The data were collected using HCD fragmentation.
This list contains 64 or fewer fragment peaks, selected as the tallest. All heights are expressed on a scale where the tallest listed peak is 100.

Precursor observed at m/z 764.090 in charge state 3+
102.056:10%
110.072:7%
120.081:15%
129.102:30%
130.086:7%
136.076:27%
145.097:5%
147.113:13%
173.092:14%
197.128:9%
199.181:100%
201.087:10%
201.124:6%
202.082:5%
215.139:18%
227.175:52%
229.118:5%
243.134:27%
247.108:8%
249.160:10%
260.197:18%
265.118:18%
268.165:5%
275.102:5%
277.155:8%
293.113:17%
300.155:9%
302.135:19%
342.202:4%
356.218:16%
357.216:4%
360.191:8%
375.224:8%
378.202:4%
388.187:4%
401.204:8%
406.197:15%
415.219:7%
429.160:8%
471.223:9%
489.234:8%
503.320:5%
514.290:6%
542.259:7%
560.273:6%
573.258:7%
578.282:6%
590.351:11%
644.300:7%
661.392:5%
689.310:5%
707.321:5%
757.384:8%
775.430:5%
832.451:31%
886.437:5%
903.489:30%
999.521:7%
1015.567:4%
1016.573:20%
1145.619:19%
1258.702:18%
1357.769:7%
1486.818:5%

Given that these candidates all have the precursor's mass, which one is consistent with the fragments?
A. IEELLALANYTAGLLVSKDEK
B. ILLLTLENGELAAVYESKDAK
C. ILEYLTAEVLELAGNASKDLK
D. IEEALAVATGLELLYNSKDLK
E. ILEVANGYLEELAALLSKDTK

Answer: C, ILEYLTAEVLELAGNASKDLK.

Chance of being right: 99%
Peak annotations:
* 102.056 = immonium E
* 129.102 = y1-18
* 130.086 = y1-17
* 136.076 = immonium Y
* 145.097 = internal-TA-28
* 147.113 = y1
* 173.092 = internal-TA
* 197.128 = internal-LT-18
* 199.181 = a2
* 201.087 = internal-AE
* 201.124 = internal-EV-28
* 215.139 = internal-LT
* 227.175 = b2
* 229.118 = internal-EV
* 243.134 = internal-LE
* 249.160 = internal-YL-28
* 260.197 = y2
* 265.118 = internal-EY-28
* 275.102 = internal-EY-18
* 277.155 = internal-YL
* 293.113 = internal-EY
* 300.155 = internal-AEV
* 302.135 = internal-TAE
* 342.202 = internal-EVL
* 356.218 = b3
* 357.216 = y3-18
* 360.191 = internal-YLT-18
* 375.224 = y3
* 378.202 = internal-YLT
* 388.187 = internal-LEY-18
* 401.204 = internal-TAEV
* 406.197 = internal-LEY
* 415.219 = internal-LTAE
* 503.320 = y4
* 590.351 = y5
* 661.392 = y6
* 775.430 = y7
* 832.451 = y8
* 903.489 = y9
* 1016.573 = y10
* 1145.619 = y11
* 1258.702 = y12
* 1357.769 = y13
* 1486.818 = y14